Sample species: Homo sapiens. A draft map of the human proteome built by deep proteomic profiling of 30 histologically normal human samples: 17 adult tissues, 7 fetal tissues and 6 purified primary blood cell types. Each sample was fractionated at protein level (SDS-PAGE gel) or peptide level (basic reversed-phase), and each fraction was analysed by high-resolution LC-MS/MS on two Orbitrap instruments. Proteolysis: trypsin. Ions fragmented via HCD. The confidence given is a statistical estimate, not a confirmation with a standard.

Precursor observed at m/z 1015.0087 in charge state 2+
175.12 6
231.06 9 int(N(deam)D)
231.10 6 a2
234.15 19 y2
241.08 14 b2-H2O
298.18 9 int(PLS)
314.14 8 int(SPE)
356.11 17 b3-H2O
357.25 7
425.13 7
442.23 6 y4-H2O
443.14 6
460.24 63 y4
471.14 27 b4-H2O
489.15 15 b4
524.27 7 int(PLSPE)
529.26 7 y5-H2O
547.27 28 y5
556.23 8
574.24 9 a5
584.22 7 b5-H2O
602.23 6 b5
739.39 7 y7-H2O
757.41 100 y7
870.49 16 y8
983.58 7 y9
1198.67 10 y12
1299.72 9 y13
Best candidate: EEN(deam)DIQTGSALLPLSPESK (confidence 99%)
Elemental formula: C86H141N21O35
Precursor error: +6.4 ppm
Explained intensity: 92%
Cleavages seen: 10 of 18
Source protein: Receptor-type tyrosine-protein phosphatase zeta (PTPRZ1, P23471)
Taxon: Homo sapiens
Observed mass: 2028.003 Da
Residues whose order the peaks leave open: E1-D4, G8-A10, P13-L14, P16-E17, S18-K19